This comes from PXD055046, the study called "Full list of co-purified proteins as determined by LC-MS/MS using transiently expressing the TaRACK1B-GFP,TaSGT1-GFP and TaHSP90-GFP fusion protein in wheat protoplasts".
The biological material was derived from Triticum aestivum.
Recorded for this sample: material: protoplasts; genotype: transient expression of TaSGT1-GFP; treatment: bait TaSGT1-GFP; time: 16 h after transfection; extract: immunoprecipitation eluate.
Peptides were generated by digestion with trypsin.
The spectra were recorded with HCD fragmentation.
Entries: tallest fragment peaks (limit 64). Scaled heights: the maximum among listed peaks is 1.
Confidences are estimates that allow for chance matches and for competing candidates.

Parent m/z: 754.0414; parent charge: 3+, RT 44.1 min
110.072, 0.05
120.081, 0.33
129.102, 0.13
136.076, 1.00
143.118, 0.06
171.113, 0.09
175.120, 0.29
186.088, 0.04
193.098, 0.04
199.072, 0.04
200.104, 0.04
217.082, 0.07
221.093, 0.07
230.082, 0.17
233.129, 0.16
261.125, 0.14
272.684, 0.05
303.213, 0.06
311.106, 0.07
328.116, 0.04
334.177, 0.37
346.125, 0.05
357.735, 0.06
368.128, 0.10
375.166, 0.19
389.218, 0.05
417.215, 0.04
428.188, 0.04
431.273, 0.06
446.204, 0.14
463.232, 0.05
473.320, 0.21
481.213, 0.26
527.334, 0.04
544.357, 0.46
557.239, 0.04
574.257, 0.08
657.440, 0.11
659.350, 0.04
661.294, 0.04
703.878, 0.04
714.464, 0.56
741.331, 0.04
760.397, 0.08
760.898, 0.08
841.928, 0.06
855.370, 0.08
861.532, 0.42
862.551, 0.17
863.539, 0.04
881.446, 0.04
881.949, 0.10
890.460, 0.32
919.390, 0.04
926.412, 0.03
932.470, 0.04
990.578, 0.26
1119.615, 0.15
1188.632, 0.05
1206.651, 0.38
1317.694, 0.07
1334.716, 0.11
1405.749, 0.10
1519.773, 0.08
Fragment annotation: y(1) 175.120 | y(2) 303.213 | y(4) 473.320 | y(5) 544.357 | y(5)²⁺ 272.684 | y(6) 657.440 | y(7) 714.464 | y(7)²⁺ 357.735 | y(8) 861.532 | y(8)²⁺ 431.273 | y(9) 990.578 | y(10) 1119.615 | y(11) 1206.651 | y(12) 1334.716 | y(13) 1405.749 | y(14) 1519.773 | y(14)²⁺ 760.397 | y(15)²⁺ 841.928 | y(16)²⁺ 890.460 | b(2) 171.113 | b(3) 334.177 | b(4) 481.213 | b(6) 741.331 | b(7) 855.370 | b(8) 926.412 | y(5)-NH3 527.334 | y(11)-H2O 1188.632 | y(12)-NH3 1317.694 | y(12)-NH3²⁺ 659.350 | y(16)-H2O²⁺ 881.446 | y(16)-NH3²⁺ 881.949 | b(4)-CH4SO 417.215 | a(2) 143.118 | internal-NA 186.088 | internal-GY-CO 193.098 | internal-SE-H2O 199.072 | internal-AQ 200.104 | internal-SE 217.082 | internal-GY 221.093 | internal-PY-CO 233.129 | internal-PY 261.125 | internal-YM[Oxidation] 311.106 | internal-SEE-H2O 328.116 | internal-SEE 346.125 | internal-GYM[Oxidation] 368.128 | internal-PYN 375.166 | internal-FGIA 389.218 | internal-PYNA 446.204 | internal-PYNAQS 661.294 | immonium F 120.081 | immonium Y 136.076 | y(14)²⁺+i 760.898
Proposed sequence: LGYM[Oxidation]PYNAQSEEFGIAGLKR
Estimated confidence: 99%
Modifications: oxidation on M4 | Theoretical neutral mass: 2259.0994 Da | Precursor mass error: +1.3 ppm | Matched intensity: 90% | Cleavages seen: 17 of 19 | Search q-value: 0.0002